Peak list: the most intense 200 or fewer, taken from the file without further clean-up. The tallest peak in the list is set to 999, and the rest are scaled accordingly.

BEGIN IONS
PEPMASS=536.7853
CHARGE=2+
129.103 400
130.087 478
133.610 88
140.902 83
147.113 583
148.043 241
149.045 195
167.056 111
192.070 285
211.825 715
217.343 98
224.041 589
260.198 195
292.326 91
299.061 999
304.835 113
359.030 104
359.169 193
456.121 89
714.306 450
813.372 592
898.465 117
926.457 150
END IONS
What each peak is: {"147.113": "y1", "260.198": "y2", "359.169": "b3", "714.306": "b6", "813.372": "b7", "926.457": "b8", "129.103": "y1-H2O", "130.087": "y1-NH3", "898.465": "a8"}
Hits:
* SRDPEEVIK (confidence 99%)
PTMs: none
Chemical formula: C45H77N13O17
Precursor error: +0.0 ppm
Share of listed intensity explained: 45%
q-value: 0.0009
Protein: Threonylcarbamoyladenosine tRNA methylthiotransferase MtaB (mtaB, P54462)
Observed mass: 1071.556 Da
Order not shown by the fragments: S1-D3, P4-E6

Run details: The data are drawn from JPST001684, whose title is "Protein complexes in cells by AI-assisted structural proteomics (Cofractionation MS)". The sample under study is from Bacillus subtilis subsp. subtilis str. 168. The sample: strain: 168. Proteolytic enzyme: trypsin. The data come from Q Exactive.